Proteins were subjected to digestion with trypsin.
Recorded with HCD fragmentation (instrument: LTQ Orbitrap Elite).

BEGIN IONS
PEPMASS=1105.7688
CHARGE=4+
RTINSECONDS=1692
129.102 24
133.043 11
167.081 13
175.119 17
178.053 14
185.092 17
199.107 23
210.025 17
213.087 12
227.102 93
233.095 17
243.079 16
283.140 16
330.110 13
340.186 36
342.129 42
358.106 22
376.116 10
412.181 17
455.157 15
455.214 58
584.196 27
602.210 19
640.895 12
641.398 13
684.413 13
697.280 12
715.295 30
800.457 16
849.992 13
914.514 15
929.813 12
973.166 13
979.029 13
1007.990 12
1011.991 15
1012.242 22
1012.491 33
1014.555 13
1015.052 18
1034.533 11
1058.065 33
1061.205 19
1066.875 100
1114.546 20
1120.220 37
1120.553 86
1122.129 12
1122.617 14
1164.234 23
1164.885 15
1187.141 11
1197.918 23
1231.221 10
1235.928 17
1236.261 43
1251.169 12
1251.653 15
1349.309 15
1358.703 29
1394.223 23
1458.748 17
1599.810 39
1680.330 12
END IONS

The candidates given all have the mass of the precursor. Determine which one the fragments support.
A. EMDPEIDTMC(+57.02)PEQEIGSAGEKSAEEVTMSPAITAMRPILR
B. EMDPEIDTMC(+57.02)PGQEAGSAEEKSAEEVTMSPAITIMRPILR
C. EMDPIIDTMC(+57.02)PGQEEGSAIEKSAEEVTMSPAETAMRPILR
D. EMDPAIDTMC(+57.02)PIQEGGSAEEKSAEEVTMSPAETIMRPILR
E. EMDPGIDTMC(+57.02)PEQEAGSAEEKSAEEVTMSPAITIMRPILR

EMDPEIDTMC(+57.02)PGQEAGSAEEKSAEEVTMSPAITIMRPILR, option B. In terms of matched b and y ions, the counts are 9 for A, 23 for B, 2 for C, 2 for D and 16 for E.

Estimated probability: 99%
What each peak is: 133.043 (immonium C(cam)); 167.081 (SP-H2O internal); 175.119 (y1); 185.092 (SP internal); 199.107 (PE-CO internal); 213.087 (DP internal); 227.102 (PE internal); 233.095 (a2); 243.079 (b2-H2O); 283.140 (PGQ internal); 340.186 (PEI internal); 342.129 (DPE internal); 358.106 (b3-H2O); 376.116 (b3); 412.181 (PGQE internal); 455.157 (b4-H2O); 455.214 (DPEI internal); 584.196 (b5-H2O); 602.210 (b5); 640.895 (y11^2+); 641.398 (y11^2+ isotope); 684.413 (y12^2+); 697.280 (b6-H2O); 715.295 (b6); 800.457 (y14^2+); 849.992 (y15^2+); 914.514 (y16^2+); 929.813 (y26^3+); 979.029 (y17^2+); 1011.991 (y37^4+); 1012.242 (y37^4+ isotope); 1012.491 (y37^4+ 2nd isotope); 1014.555 (y18^2+); 1015.052 (y18^2+ isotope); 1034.533 (y29^3+); 1058.065 (y19^2+); 1066.875 (y30^3+); 1120.220 (y31^3+); 1120.553 (y31^3+ isotope); 1122.129 (y20^2+); 1235.928 (y34^3+); 1236.261 (y34^3+ isotope); 1251.169 (y22^2+); 1358.703 (y25^2+); 1394.223 (y26^2+); 1458.748 (y27^2+); 1599.810 (y30^2+)